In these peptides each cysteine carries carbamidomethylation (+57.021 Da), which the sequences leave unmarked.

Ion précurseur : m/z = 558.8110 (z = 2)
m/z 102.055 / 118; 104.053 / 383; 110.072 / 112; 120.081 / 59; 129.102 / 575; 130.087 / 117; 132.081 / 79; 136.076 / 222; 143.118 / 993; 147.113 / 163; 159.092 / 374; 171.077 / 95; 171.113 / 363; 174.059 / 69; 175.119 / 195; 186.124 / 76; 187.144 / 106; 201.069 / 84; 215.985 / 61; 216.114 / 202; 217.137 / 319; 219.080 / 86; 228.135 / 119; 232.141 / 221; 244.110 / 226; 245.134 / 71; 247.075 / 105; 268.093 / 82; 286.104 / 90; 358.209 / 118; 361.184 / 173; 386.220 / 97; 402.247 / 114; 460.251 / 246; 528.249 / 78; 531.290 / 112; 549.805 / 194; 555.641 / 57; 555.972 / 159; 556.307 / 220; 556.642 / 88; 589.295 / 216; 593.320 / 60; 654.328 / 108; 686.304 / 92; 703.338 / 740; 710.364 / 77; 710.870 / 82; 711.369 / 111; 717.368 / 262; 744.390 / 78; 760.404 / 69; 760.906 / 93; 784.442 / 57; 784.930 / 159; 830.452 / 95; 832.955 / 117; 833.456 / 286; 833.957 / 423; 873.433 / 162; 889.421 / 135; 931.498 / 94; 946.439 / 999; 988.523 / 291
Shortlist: {"KGTLWEGGIR": "90%"}
Elemental formula: C50H81N15O14
Precursor mass error: -1.2 ppm
Bond coverage: 7 of 9
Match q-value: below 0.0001
Protein: Arylsulfatase B (Arsb, P50429)
Location: 319-328
Organism: Mus musculus
Order not fixed by the main ion series: G7-I9
Identified fragments:
102.055: Imm-E
159.092: Imm-W
175.119: y1
186.124: b2
402.247: y4
531.290: y5
549.805: parent-H2O²⁺
717.368: y6
830.452: y7
931.498: y8
988.523: y9

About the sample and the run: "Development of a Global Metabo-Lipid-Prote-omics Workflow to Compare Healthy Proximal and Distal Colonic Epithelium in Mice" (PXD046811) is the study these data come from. Species sampled: Mus musculus. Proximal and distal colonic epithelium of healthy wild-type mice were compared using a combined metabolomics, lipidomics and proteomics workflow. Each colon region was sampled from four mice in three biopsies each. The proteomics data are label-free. The digestion used trypsin. Acquisition: HCD on Q Exactive HF-X.